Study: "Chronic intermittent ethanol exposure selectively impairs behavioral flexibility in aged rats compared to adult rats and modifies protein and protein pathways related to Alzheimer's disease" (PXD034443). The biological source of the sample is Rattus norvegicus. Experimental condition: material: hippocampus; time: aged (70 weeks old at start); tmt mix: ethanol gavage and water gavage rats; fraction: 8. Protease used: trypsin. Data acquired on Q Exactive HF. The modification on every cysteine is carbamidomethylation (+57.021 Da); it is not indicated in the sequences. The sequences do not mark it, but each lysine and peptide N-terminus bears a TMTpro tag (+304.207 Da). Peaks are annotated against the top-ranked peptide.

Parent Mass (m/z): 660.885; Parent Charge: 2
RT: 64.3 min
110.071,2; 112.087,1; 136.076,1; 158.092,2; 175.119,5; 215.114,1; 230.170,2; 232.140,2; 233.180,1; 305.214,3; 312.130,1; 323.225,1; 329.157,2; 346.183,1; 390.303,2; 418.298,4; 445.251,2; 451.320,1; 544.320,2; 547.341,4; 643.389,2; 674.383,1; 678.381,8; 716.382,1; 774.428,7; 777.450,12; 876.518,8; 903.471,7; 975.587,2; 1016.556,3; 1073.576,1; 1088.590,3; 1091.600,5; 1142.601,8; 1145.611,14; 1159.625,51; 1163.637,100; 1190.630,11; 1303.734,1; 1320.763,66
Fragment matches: 175.119 (y1), 232.140 (y2), 346.183 (y3), 445.251 (y4), 544.320 (y5), 643.389 (y6), 774.428 (y7), 903.471 (y8), 418.298 (b1), 547.341 (b2), 678.381 (b3), 777.450 (b4), 876.518 (b5), 975.587 (b6), 158.092 (y1-NH3), 215.114 (y2-NH3), 329.157 (y3-NH3), 390.303 (a1), 1320.763 (p), 112.087 (Imm-R-NH3), 305.214 (whole tag)
First choice: LEMVVVNGR [almost certain, 99%]
PTMs: only the fixed ones
Elemental formula: C51[13C]7H102N14[15N]2O16S
Monoisotopic mass: 1319.7556 Da
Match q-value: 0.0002
Precursor neutral mass: 1319.755 Da